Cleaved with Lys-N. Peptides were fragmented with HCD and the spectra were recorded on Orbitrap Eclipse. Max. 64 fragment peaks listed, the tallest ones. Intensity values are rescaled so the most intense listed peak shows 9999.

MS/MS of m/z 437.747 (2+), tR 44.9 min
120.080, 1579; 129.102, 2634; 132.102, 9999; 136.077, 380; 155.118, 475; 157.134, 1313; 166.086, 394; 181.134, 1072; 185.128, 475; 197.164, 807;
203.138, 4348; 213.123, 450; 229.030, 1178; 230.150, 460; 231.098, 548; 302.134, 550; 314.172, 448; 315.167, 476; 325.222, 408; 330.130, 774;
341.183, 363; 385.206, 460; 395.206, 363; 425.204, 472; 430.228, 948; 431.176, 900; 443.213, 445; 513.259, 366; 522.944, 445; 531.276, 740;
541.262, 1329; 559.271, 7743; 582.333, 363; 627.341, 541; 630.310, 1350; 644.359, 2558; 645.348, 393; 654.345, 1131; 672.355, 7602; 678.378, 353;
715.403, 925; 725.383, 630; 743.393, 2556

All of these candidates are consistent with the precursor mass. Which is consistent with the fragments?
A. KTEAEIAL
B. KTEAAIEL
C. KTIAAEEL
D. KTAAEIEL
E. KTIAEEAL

A

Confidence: near certain, 99%
Interpreted peaks:
132.102	y1
185.128	y2-H2O
203.138	y2
213.123	b2-NH3
230.150	b2
231.098	int. TE
302.134	int. TEA
314.172	int. AEI
330.130	int. EAE
341.183	b3-H2O
385.206	int. AEIA
430.228	b4
431.176	int. TEAE
443.213	int. EAEI
531.276	a5
541.262	b5-H2O
559.271	b5
644.359	a6
645.348	y6
654.345	b6-H2O
672.355	b6
725.383	b7-H2O
743.393	b7